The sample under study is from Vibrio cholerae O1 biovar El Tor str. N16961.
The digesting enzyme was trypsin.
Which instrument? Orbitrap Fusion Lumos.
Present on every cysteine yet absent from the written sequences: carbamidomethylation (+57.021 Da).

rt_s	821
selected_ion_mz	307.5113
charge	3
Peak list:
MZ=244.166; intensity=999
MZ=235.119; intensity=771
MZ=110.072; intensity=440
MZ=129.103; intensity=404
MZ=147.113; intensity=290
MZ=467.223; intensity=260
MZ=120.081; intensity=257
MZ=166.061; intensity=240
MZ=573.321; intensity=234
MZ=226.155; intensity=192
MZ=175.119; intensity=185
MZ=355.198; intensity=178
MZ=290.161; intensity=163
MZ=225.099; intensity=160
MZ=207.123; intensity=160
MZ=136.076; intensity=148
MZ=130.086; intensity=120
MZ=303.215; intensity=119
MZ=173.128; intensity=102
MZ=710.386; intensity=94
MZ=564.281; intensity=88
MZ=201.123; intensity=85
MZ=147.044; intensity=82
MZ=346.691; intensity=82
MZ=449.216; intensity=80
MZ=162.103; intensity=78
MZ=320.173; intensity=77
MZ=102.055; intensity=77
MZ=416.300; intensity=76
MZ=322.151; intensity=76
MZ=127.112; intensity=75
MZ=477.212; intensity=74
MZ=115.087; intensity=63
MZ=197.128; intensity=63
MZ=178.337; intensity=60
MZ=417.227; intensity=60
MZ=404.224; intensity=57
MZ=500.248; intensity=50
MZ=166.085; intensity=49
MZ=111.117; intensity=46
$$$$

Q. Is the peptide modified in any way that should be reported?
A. No, none to report.

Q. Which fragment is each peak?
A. 147.113 y1 | 244.166 y2 | 573.321 y5 | 710.386 y6 | 404.224 y7^2+ | 129.103 y1-18 | 130.086 y1-17 | 226.155 y2-18 | 355.198 y3-18 | 346.691 y6-18^2+ | 417.227 b4-18 | 322.151 int(PHS) | 467.223 int(HSLE) | 564.281 int(PHSLE) | 102.055 imm E | 110.072 imm H

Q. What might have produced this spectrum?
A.
  LPHSLEPK [99%]